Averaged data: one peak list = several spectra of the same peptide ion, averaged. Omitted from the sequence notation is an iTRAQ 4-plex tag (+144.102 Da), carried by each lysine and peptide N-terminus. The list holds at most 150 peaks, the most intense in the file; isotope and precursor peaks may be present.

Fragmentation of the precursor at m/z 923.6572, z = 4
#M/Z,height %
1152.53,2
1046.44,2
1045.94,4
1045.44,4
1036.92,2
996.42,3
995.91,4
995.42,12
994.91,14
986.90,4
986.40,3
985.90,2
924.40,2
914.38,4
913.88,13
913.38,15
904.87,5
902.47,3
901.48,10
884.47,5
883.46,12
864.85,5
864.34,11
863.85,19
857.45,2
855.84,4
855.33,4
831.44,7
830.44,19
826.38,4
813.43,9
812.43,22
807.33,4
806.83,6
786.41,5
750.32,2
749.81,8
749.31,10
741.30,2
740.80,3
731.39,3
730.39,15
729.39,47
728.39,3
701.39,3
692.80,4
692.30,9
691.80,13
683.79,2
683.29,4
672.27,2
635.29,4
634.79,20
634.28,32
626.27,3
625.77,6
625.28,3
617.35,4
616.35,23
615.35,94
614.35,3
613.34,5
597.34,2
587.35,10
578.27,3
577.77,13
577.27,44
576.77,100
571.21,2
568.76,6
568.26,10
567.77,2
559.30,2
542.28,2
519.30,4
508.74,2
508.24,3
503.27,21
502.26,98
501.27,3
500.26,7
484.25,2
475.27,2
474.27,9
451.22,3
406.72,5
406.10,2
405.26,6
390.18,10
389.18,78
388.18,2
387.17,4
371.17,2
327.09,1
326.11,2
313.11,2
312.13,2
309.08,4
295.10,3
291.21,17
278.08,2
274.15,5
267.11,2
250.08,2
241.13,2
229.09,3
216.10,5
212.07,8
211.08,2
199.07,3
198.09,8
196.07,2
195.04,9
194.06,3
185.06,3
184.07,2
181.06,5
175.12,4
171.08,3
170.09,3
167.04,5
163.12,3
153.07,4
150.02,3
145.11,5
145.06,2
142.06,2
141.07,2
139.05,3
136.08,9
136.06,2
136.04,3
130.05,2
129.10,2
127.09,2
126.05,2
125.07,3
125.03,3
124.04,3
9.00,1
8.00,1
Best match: EDIINTANGSTNNNTYVNDDDDHNNNNNNRR
Probability correct: 0.99
Modifications: only the fixed ones
Chemical formula: C141[13C]3H223N52[15N]O62
Calculated monoisotopic mass: 3690.5997 Da
Explained intensity: 84%
Order taken from the database: N8-N14, N28-R30
Peak identities: imm Y = 136.08, int(GS) = 145.06, cleaved tag = 145.11, y1 = 175.12, int(NT-H2O) = 198.09, int(NT) = 216.10, int(NN) = 229.09, b1 = 274.15, b2-H2O = 371.17, b2 = 389.18, b2+i = 390.18, y7^2 = 451.22, a3 = 474.27, a3+i = 475.27, b3-H2O = 484.25, b3 = 502.26, b3+i = 503.27, y8^2 = 508.24, y8^2+i = 508.74, y4-NH3 = 542.28, y4 = 559.30, y9-NH3^2 = 568.26, y9-NH3^2+i = 568.76, y9^2 = 576.77, y9^2+i = 577.27, y9^2+2i = 577.77, y9^2+3i = 578.27, a4 = 587.35, b4-H2O = 597.34, b4 = 615.35, b4+i = 616.35, b4+2i = 617.35, y10-H2O^2 = 625.28, y10-NH3^2 = 625.77, y10-NH3^2+i = 626.27, y10^2 = 634.28, y10^2+i = 634.79, y10^2+2i = 635.29, y11-NH3^2 = 683.29, y11-NH3^2+i = 683.79, y11^2 = 691.80, y11^2+i = 692.30, y11^2+2i = 692.80, a5 = 701.39, b5 = 729.39, b5+i = 730.39, b5+2i = 731.39, y12-NH3^2 = 740.80, y12-NH3^2+i = 741.30, y12^2 = 749.31, y12^2+i = 749.81, y12^2+2i = 750.32, y13^2 = 806.83, y13^2+i = 807.33, b6-H2O = 812.43, b6-H2O+i = 813.43, b6 = 830.44, b6+i = 831.44, y14-NH3^2 = 855.33, y14-NH3^2+i = 855.84, y14^2 = 863.85, y14^2+i = 864.34, y14^2+2i = 864.85, b7-H2O = 883.46, b7-H2O+i = 884.47, b7 = 901.48, b7+i = 902.47, y15-NH3^2 = 904.87, y15^2 = 913.38, y15^2+i = 913.88, y15^2+2i = 914.38, y16-H2O^2 = 985.90, y16-NH3^2 = 986.40, y16-NH3^2+i = 986.90, y16^2 = 994.91, y16^2+i = 995.42, y16^2+2i = 995.91, y16^2+3i = 996.42, y17-NH3^2 = 1036.92, y17^2 = 1045.44, y17^2+i = 1045.94, y17^2+2i = 1046.44, y9 = 1152.53

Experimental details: The sample originates from Plasmodium falciparum. Fragmented by HCD.